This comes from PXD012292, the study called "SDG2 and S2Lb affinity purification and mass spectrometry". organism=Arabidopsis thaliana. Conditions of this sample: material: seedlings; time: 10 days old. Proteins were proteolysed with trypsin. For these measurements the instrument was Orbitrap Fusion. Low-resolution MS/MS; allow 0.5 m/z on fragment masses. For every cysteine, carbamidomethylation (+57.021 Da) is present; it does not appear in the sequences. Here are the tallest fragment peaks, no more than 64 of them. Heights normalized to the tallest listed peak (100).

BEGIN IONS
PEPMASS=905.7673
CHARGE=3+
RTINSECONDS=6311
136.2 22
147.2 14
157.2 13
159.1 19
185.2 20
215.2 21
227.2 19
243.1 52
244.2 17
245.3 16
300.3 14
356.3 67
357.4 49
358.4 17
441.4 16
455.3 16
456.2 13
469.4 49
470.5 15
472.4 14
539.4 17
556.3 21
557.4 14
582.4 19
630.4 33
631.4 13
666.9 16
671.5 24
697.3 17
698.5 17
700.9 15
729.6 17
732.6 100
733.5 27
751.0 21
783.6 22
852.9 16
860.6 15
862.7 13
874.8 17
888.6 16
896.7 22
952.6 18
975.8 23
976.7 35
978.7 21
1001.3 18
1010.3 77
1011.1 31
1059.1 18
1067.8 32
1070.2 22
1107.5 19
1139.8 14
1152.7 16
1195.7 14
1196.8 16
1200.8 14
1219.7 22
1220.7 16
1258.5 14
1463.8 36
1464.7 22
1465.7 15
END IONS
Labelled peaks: 147.2 is y1 | 159.1 is Imm-W | 215.2 is a2 | 243.1 is b2 | 356.3 is b3 | 441.4 is a4 | 455.3 is y4-NH3 | 469.4 is b4 | 470.5 is b4 isotope | 472.4 is y4 | 582.4 is b5 | 630.4 is y6 | 631.4 is y6 isotope | 729.6 is y7 | 732.6 is y13++ | 860.6 is y8 | 952.6 is b9 | 975.8 is y9 | 1010.3 is y18++ | 1067.8 is y19++ | 1219.7 is y11 | 1220.7 is y11 isotope | 1463.8 is y13 | 1464.7 is y13 isotope
Peptide: IELLIDPGTWNPM[Oxidation]DEDMVSADPIK
How sure: probable
Next best: none in contention
Modifications: oxidation on M13
Formula: C119H187N27O41S2
Precursor mass error: -0.7 ppm
Bond coverage: 14 of 23
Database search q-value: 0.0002
Protein: Acetyl-coenzyme A carboxylase carboxyl transferase subunit beta, chloroplastic (accD, P56765)
Residues whose order the peaks leave open: I1-E2, P7-T9, W10-N11, P12-M13, D14-E15, S19-A20, D21-I23